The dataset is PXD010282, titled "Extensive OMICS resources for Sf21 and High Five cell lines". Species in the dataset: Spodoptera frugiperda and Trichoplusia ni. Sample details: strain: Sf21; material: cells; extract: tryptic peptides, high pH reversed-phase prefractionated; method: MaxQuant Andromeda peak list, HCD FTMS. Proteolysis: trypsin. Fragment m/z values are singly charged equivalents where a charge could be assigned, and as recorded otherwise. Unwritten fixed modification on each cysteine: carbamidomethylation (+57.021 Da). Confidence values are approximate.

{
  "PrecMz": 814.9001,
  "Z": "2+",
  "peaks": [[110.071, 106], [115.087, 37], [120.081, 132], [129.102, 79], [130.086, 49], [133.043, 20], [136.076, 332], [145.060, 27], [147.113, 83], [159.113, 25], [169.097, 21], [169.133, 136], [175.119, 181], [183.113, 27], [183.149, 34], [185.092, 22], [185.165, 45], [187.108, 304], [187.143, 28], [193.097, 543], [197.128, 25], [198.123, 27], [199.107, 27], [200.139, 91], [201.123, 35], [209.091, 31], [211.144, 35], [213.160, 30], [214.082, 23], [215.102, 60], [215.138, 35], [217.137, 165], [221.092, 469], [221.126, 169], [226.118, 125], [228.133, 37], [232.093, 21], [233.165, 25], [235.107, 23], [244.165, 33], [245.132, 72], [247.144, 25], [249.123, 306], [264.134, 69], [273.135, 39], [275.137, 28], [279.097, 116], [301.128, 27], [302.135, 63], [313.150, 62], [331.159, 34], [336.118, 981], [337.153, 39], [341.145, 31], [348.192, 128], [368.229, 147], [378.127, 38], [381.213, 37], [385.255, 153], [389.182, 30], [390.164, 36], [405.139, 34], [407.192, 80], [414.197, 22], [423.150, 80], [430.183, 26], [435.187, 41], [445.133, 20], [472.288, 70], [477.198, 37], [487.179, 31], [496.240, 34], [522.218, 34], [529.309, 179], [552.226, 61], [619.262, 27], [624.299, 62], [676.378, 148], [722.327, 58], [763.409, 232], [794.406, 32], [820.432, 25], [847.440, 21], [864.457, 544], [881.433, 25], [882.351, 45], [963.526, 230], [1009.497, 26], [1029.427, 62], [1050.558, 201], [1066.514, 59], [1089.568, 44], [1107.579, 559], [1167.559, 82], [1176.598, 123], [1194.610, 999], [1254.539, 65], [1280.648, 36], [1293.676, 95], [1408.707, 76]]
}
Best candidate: GYDVSGSVTSFGSPIR
Estimated confidence: 0.99
Mods: none
Monoisotopic mass: 1627.7842 Da
Share of listed intensity explained: 69%
Bonds covered: 13 of 15
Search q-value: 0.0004
Residues the ladder does not order: G1-Y2, P14-I15
Peak identities:
imm. F 120.081
imm. Y 136.076
int. SG 145.060
int. VS-28 159.113
int. VS-18 169.097
y1 175.119
int. VT-18 183.113
int. PI-28 183.149
int. SP 185.092
int. VS 187.108
a2 193.097
int. VT 201.123
int. PI 211.144
int. SGS-18 214.082
int. DV 215.102
b2 221.092
int. SGS 232.093
int. SF 235.107
int. YD 279.097
int. DVS 302.135
int. VSGS 331.159
b3 336.118
y3-17 368.229
y3 385.255
int. FGSP 389.182
a4 407.192
b4 435.187
y4 472.288
b5 522.218
y5 529.309
y6 676.378
y7 763.409
y8 864.457
y9 963.526
y10 1050.558
y11-18 1089.568
y11 1107.579
y12-18 1176.598
y12 1194.610
y13 1293.676
y14 1408.707